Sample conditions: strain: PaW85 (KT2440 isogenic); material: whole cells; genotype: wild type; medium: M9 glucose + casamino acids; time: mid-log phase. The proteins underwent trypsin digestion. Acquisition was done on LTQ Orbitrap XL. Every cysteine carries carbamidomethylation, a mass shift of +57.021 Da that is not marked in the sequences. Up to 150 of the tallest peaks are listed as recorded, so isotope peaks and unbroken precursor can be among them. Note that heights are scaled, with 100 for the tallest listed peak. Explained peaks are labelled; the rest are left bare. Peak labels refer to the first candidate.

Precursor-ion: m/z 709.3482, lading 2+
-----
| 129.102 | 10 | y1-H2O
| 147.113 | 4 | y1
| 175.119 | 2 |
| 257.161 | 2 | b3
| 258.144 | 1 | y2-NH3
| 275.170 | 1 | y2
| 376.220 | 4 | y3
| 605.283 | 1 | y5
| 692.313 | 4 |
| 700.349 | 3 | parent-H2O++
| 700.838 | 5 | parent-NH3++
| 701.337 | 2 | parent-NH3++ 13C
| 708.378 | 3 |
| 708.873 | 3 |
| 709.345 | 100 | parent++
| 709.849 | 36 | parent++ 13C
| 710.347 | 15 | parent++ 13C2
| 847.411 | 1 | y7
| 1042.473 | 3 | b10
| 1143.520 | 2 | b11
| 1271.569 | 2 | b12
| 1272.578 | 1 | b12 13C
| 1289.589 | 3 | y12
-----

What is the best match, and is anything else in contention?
{"KGAGQELENDTQK": "99%"}

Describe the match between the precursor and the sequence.
Calculation gives m/z 709.3495, hence an error of -1.9 ppm.

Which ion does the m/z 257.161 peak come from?
m/z 257.161 is assigned as b3, that is, the first 3 residues (KGA), charge 1+.